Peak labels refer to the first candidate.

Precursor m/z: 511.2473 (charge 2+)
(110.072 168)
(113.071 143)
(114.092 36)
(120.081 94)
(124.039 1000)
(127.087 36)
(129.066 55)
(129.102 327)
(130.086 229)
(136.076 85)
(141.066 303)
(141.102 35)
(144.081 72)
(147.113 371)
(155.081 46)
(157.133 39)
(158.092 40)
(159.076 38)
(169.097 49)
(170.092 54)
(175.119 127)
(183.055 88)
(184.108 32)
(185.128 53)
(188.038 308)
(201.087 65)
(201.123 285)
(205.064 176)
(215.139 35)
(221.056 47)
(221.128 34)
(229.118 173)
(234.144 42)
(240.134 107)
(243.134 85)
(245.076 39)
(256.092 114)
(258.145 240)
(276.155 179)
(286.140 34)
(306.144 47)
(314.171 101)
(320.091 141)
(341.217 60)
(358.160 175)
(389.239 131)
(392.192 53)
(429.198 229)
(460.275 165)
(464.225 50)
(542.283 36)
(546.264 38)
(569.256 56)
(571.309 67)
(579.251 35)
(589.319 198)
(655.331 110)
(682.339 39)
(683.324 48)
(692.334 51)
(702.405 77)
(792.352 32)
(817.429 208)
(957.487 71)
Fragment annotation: 147.113 = y1 +K | 276.155 = y2 +E | 389.239 = y3 +L | 460.275 = y4 +A | 589.319 = y5 +E | 702.405 = y6 +I | 817.429 = y7 +D | 205.064 = b2 +GM[+15.9949] | 320.091 = b3 +D | 129.102 = y1-H2O | 130.086 = y1-NH3 | 258.145 = y2-H2O | 571.309 = y5-H2O | 141.066 = b2-CH4SO | 256.092 = b3-CH4SO | 569.256 = b6-CH4SO | 682.339 = b7-CH4SO | 314.171 = internal-IEA | 358.160 = internal-DIE | 429.198 = internal-DIEA
Sequence: GM[+15.9949]DIEALEK, 0.99
PTMs: oxidation on M2; Calculated mass: 1020.4798 Da; Mass error: +0.3 ppm; Intensity explained: 46%; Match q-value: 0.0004; Neutral mass: 1020.480 Da; Order not shown by the fragments: G1-M2

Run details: Species listed for the study: Spodoptera frugiperda and Trichoplusia ni. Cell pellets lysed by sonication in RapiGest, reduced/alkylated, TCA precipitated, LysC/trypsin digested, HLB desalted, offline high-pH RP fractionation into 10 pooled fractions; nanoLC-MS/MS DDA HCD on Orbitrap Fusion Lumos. Recorded for this sample: strain: Sf21; material: cells; extract: tryptic peptides, high pH reversed-phase prefractionated; method: MaxQuant Andromeda peak list, HCD FTMS. Protein digestion was performed with trypsin. Multiply charged fragments may be listed at their singly charged m/z, since the data were charge-deconvoluted.